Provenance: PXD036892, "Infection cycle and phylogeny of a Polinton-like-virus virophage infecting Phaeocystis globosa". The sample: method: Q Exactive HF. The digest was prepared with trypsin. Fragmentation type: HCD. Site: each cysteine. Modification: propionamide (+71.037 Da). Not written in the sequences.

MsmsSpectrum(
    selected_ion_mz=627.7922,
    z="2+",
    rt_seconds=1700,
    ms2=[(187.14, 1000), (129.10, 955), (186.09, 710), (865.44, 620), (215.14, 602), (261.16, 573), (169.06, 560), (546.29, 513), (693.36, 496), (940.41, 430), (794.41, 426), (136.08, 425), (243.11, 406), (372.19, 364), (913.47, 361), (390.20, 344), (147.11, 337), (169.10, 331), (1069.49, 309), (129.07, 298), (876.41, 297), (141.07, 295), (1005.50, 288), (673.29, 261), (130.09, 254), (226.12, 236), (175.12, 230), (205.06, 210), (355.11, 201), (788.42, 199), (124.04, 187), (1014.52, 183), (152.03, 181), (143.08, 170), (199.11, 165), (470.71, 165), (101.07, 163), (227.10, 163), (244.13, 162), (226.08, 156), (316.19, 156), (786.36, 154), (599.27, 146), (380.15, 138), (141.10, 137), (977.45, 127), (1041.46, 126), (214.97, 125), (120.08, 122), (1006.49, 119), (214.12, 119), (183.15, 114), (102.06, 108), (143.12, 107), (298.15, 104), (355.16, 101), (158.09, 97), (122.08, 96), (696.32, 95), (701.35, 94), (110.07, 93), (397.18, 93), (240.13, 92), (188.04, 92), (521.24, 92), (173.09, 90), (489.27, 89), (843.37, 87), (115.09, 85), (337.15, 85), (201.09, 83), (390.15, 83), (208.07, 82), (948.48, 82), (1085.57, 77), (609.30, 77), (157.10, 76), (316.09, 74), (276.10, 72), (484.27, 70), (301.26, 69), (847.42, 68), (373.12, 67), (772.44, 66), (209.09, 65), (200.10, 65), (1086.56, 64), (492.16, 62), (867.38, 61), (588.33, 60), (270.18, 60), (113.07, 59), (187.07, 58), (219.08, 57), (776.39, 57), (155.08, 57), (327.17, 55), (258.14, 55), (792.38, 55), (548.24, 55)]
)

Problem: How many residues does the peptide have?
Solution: Number of residues: 12.

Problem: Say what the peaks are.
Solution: 129.10 (y1-H2O), 186.09 (b2), 865.44 (y8), 261.16 (y2), 169.06 (b2-NH3), 546.29 (y5), 693.36 (y6), 794.41 (y7), 243.11 (b3), 372.19 (y3-H2O), 390.20 (y3), 147.11 (y1), 1069.49 (y10), 1005.50 (y10-CH4SO), 130.09 (y1-NH3), 101.07 (Q immonium), 244.13 (y2-NH3), 226.08 (b3-NH3), 120.08 (F immonium), 102.06 (E immonium), 158.09 (a2), 397.18 (b5-CH4SO), 489.27 (y4), 390.15 (b4), 948.48 (y9-CH4SO), 276.10 (int. GM(+15.99)A), 373.12 (b4-NH3), 776.39 (y7-H2O)

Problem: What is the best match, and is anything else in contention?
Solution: GQGM(+15.99)ATFGVENK
Chance of being right: 99%

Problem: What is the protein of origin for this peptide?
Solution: Uncharacterized protein (PANT1444_LOCUS6534, A0A7S0EF01, Phaeocystis antarctica), residues 160 to 171.

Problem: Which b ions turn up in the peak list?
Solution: b2, b3 and b4.